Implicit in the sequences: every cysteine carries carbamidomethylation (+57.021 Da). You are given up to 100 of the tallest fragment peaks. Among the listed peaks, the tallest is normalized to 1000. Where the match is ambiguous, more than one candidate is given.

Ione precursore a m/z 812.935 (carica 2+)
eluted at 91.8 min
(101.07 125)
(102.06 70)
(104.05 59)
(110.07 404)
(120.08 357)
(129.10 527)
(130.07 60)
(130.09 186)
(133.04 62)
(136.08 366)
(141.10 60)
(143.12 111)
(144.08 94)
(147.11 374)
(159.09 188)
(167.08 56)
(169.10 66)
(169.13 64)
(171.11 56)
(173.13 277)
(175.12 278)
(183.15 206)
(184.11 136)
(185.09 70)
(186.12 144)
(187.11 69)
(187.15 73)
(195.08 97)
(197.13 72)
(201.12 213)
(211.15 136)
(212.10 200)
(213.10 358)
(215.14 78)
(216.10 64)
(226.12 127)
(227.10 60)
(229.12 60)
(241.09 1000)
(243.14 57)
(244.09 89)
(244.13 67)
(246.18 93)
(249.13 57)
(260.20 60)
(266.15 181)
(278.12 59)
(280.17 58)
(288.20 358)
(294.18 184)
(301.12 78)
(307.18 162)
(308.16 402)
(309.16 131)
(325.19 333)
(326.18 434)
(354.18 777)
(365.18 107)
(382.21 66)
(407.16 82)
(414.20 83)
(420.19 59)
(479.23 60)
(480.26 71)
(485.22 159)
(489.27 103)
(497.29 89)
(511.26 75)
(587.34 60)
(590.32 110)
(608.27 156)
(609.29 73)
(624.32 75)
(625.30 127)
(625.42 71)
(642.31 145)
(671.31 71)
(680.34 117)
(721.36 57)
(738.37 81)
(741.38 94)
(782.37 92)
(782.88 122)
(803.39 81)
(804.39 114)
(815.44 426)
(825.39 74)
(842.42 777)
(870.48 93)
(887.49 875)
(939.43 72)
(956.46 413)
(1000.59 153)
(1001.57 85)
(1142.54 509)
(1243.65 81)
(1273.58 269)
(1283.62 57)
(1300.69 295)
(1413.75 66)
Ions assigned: 102.06 -> imm E, 129.10 -> y1-H2O, 130.09 -> y1-NH3, 147.11 -> y1, 184.11 -> a2, 195.08 -> b2-NH3, 212.10 -> b2, 246.18 -> y2, 301.12 -> internal GNE, 307.18 -> b3-H2O, 308.16 -> b3-NH3, 325.19 -> b3, 365.18 -> b4-NH3, 382.21 -> b4, 479.23 -> b5-NH3, 489.27 -> y4, 511.26 -> internal PIGNE, 590.32 -> y5, 608.27 -> b6-NH3, 625.30 -> b6, 642.31 -> internal PSLTNE, 721.36 -> b7-NH3, 738.37 -> b7, 887.49 -> y8, 1000.59 -> y9, 1243.65 -> y11, 1300.69 -> y12, 1413.75 -> y13
Proposed peptide: NPIGNEIPSLTNEVK - confident, 99%
Formula: C70H117N19O25
Intensity explained: 30%
Backbone bonds with an ion: 9 of 14

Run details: The material is from Candida albicans. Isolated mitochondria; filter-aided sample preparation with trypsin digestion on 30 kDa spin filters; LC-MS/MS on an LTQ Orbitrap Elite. Conditions of this sample: material: isolated mitochondria; extract: FASP trypsin digest. Protease for the digest: trypsin. Tandem mass spectra were obtained on LTQ Orbitrap Elite by means of HCD fragmentation.